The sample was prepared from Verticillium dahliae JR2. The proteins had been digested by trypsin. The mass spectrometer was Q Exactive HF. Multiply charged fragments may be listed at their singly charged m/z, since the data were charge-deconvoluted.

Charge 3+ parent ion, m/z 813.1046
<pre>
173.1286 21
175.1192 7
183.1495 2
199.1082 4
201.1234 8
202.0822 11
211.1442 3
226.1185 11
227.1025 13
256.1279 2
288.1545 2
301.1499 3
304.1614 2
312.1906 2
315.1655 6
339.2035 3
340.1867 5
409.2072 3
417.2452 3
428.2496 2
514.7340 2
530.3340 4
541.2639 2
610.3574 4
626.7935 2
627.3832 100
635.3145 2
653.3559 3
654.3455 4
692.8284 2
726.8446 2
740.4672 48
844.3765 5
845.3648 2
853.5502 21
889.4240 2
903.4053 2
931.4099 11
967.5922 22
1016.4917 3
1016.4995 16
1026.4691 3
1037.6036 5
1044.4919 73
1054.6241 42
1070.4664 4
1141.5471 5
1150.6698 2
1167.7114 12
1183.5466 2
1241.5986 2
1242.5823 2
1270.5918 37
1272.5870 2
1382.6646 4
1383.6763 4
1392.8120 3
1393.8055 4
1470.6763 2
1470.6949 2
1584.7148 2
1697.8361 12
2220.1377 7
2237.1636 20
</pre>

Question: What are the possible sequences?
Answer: SLSDQDRELPQ(deam)ISNLLPLLER
P(correct): 0.99

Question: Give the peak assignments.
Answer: 173.1286 is a2, 175.1192 is y1, 183.1495 is int LP-CO, 199.1082 is int PQ(deam)-CO, 201.1234 is b2, 202.0822 is int SN, 211.1442 is int LP, 227.1025 is int PQ(deam), 288.1545 is b3, 304.1614 is y2, 315.1655 is int ISN, 340.1867 is int ELP, 417.2452 is y3, 428.2496 is int ISNL, 530.3340 is y4, 541.2639 is int PQ(deam)ISN, 610.3574 is y5-NH3, 626.7935 is b11-H2O++, 627.3832 is y5, 654.3455 is int PQ(deam)ISNL, 726.8446 is b13-H2O++, 740.4672 is y6, 853.5502 is y7, 931.4099 is b8, 967.5922 is y8, 1016.4995 is a9, 1037.6036 is y9-NH3, 1044.4919 is b9, 1054.6241 is y9, 1141.5471 is b10, 1167.7114 is y10, 1270.5918 is b11, 1383.6763 is b12, 1393.8055 is y12, 1470.6949 is b13, 1697.8361 is b15, 2220.1377 is y19-NH3, 2237.1636 is y19

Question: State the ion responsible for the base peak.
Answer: m/z 627.3832: y5, the last 5 residues (PLLER), charge 1+.

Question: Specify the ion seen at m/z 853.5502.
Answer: The peak at m/z 853.5502 is the ion y7, which here means the last 7 residues (LLPLLER), charge 1+.

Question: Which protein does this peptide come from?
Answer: ATP-dependent RNA helicase DOB1 (BJF96_g3877, A0AA44WN79), residues 472 to 492 (shared; other genes: 1).

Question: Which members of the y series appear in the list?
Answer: y1, y2, y3, y4, y5, y6, y7, y8, y9, y10, y12 and y19.